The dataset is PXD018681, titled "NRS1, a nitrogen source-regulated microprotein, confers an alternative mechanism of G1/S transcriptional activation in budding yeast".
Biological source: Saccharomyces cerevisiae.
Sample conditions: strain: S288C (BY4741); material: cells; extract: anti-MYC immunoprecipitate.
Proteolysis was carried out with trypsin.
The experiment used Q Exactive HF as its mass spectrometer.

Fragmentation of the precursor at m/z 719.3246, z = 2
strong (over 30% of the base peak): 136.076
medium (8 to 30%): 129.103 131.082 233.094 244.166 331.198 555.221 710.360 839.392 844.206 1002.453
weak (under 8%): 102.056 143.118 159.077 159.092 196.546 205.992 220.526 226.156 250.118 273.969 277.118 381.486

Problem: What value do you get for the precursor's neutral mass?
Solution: 1436.635 Da, calculated as (m/z − 1.00728) × 2.

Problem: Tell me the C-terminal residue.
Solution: Lysine, symbol K.

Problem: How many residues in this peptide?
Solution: The peptide is 12 residues long.

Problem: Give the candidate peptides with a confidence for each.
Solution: SAYNYEMTFSPK
Conf.: confident, 99%

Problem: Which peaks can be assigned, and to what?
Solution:
- imm. Y, 136.076
- y3, 331.198
- y2, 244.166
- a2, 131.082
- y6, 710.360
- y1-H2O, 129.103
- y7, 839.392
- y8, 1002.453
- int. MT, 233.094
- y2-H2O, 226.156
- b2, 159.077
- imm. E, 102.056

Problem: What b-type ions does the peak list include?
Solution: b2.